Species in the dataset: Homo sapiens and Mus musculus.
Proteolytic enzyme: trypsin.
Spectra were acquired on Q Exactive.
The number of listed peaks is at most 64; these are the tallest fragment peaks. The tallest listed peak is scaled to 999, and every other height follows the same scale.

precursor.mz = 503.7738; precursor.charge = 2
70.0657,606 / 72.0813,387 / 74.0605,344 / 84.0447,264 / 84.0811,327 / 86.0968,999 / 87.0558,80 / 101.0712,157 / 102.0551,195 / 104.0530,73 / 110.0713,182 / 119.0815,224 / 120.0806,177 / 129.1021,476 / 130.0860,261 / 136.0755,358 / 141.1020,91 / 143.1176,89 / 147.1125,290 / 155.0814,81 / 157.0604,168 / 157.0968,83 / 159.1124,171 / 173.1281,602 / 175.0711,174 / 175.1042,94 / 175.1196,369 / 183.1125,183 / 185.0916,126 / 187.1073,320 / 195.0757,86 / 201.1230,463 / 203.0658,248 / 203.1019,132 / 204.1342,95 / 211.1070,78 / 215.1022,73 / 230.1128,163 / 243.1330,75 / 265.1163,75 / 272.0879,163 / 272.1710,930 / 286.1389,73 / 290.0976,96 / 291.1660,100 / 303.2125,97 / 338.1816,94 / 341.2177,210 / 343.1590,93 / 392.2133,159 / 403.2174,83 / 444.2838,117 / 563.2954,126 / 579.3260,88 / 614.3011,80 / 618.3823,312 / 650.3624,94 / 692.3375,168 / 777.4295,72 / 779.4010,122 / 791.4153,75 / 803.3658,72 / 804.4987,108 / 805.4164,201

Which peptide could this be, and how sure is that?
SDSVLLTSGK
How sure: 99%
Not ruled out: -

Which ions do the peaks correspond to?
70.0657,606 [unknown] / 72.0813,387 [immonium V] / 74.0605,344 [immonium T] / 84.0447,264 [unknown] / 84.0811,327 [immonium K-NH3] / 86.0968,999 [immonium L/I] / 87.0558,80 [unknown] / 101.0712,157 [unknown] / 102.0551,195 [unknown] / 104.0530,73 [unknown] / 110.0713,182 [unknown] / 119.0815,224 [unknown] / 120.0806,177 [unknown] / 129.1021,476 [y1-H2O] / 130.0860,261 [y1-NH3] / 136.0755,358 [unknown] / 141.1020,91 [unknown] / 143.1176,89 [unknown] / 147.1125,290 [y1] / 155.0814,81 [unknown] / 157.0604,168 [unknown] / 157.0968,83 [unknown] / 159.1124,171 [unknown] / 173.1281,602 [unknown] / 175.0711,174 [a2] / 175.1042,94 [unknown] / 175.1196,369 [unknown] / 183.1125,183 [unknown] / 185.0916,126 [unknown] / 187.1073,320 [y2-NH3] / 195.0757,86 [unknown] / 201.1230,463 [unknown] / 203.0658,248 [b2] / 203.1019,132 [unknown] / 204.1342,95 [y2] / 211.1070,78 [unknown] / 215.1022,73 [unknown] / 230.1128,163 [unknown] / 243.1330,75 [unknown] / 265.1163,75 [unknown] / 272.0879,163 [b3-H2O] / 272.1710,930 [unknown] / 286.1389,73 [unknown] / 290.0976,96 [b3] / 291.1660,100 [y3] / 303.2125,97 [unknown] / 338.1816,94 [unknown] / 341.2177,210 [unknown] / 343.1590,93 [unknown] / 392.2133,159 [y4] / 403.2174,83 [unknown] / 444.2838,117 [unknown] / 563.2954,126 [unknown] / 579.3260,88 [unknown] / 614.3011,80 [unknown] / 618.3823,312 [y6] / 650.3624,94 [unknown] / 692.3375,168 [unknown] / 777.4295,72 [unknown] / 779.4010,122 [unknown] / 791.4153,75 [unknown] / 803.3658,72 [unknown] / 804.4987,108 [unknown] / 805.4164,201 [unknown]

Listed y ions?
y1, y2, y3, y4 and y6.

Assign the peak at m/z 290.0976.
The annotation at m/z 290.0976 is b3, which stands for the first 3 residues (SDS), charge 1+.

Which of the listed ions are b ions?
b2 and b3.